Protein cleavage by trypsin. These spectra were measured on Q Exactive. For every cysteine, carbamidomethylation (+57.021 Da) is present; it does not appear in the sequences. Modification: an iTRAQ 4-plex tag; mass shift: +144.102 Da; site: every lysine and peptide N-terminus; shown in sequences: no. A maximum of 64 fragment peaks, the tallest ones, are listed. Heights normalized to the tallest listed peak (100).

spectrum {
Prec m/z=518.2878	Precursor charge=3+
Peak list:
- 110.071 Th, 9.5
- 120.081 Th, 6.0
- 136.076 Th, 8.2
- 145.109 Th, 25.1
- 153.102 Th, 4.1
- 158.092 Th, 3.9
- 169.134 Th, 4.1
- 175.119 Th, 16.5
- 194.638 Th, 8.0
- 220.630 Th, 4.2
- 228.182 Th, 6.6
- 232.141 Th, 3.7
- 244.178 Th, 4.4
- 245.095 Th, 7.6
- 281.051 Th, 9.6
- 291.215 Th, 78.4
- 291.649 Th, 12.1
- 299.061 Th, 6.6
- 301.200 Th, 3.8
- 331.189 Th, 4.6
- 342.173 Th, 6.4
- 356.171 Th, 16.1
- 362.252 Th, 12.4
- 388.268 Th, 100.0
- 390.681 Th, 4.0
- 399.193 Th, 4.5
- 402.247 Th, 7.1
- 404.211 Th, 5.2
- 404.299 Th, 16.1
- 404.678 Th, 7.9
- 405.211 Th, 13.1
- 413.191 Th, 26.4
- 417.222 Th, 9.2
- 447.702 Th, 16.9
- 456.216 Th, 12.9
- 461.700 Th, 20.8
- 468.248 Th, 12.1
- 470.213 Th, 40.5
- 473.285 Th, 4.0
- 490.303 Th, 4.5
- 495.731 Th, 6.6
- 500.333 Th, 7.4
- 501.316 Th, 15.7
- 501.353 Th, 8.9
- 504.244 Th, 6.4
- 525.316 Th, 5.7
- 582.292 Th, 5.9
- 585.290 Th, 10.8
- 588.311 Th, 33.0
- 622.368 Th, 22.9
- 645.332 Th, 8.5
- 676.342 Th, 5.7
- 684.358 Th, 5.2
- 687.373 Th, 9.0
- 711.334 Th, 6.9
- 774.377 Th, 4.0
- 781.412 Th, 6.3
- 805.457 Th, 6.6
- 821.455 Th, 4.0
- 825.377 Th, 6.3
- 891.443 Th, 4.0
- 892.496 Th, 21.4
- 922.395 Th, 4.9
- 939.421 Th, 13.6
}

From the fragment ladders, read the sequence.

The precursor's neutral mass is 1551.842 Da, given m/z 518.2878 and charge 3+.

y ladder as read from the C-terminus, with water plus a proton (19.018) as the base:
y1 291.215: +272.197 = K(+144.10)
y2 388.268: +97.053 = P
y3 501.353: +113.085 = L/I
Between the last y ion and the whole peptide (MH+): 1051.50 = unidentified residues

From a start of one proton (1.007), the b ions read from the N-terminal end:
b1 331.189: +330.182 = W with the terminal +144.10
b2 468.248: +137.059 = H
b3 582.292: +114.044 = N
b4 711.334: +129.042 = E
b5 825.377: +114.043 = N
b6 939.421: +114.044 = N

Joining the ladders at b 939.421 and y 501.353: 113.08 = L/I

The sequence assigned to this spectrum is WHNENNLLPK, and its computed mass is 1551.840 Da. These steps cannot tell L from I.

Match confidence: 99%
Marked peaks:
y_1 291.215
y_2 388.268
y_2++ 194.638
y_3 501.353
b_1 331.189
b_2 468.248
b_3 582.292
b_3++ 291.649
b_4 711.334
b_4++ 356.171
b_5 825.377
b_5++ 413.191
b_6 939.421
b_6++ 470.213
b_5-NH3++ 404.678
b_6-NH3 922.395
b_6-NH3++ 461.700
Imm-H 110.071
intact tag 145.109